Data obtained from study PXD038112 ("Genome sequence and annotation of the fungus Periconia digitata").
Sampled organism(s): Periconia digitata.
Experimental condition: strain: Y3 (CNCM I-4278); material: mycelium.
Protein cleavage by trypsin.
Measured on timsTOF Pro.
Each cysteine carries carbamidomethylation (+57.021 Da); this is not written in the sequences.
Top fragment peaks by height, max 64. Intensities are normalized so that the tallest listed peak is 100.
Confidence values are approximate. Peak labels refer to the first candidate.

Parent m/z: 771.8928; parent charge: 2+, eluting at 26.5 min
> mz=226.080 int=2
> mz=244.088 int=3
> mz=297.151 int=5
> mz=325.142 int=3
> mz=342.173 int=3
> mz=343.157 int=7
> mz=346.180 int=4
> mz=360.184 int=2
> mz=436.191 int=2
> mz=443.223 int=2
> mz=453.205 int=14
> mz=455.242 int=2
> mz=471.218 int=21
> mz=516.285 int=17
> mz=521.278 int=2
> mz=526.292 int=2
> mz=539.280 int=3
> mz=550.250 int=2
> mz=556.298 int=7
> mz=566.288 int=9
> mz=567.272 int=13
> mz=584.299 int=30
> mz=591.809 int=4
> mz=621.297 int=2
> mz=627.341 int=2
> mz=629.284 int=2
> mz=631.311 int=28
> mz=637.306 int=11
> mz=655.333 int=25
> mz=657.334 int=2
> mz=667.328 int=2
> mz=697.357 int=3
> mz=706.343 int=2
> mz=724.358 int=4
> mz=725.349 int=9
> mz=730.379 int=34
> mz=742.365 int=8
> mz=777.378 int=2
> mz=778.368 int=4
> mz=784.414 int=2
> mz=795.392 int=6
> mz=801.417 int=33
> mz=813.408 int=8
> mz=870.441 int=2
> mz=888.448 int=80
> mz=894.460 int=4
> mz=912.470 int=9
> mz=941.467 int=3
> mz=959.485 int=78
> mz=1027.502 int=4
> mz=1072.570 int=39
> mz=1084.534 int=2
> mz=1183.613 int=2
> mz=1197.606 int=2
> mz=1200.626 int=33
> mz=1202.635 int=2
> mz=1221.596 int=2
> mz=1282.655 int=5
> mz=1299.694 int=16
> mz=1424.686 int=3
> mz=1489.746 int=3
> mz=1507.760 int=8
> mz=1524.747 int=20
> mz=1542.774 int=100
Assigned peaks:
y3 +NGR	346.18
y5 +GI	516.29
y6 +D	631.31
y7 +V	730.38
y8 +A	801.42
y9 +S	888.45
y10 +A	959.49
y11 +L	1072.57
y12 +Q	1200.63
y13 +V	1299.69
b2 +EN	244.09
b3 +V	343.16
b4 +Q	471.22
b5 +L	584.30
b6 +A	655.33
b7 +S	742.37
b8 +A	813.41
b9 +V	912.47
b10 +D	1027.50
b11 +G	1084.53
b12 +I	1197.61
y9-18	870.44
y10-18	941.47
y12-17	1183.61
y12-18(2+)	591.81
y13-17	1282.66
b2-18	226.08
b4-18	453.21
b5-18	566.29
b5-17	567.27
b7-18	724.36
b7-17	725.35
b8-18	795.39
b9-18	894.46
a4	443.22
a6	627.34
precursor	1542.77
internal NVQ	342.17
Call: ENVQLASAVDGINGR (confidence 0.99)
Chemical formula: C63H107N21O24; Calculated mass: 1541.7798 Da; Mass error: -5.7 ppm; Share of listed intensity explained: 87%; Backbone bonds with an ion: 11 of 14; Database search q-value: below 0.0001; Precursor neutral mass: 1541.771 Da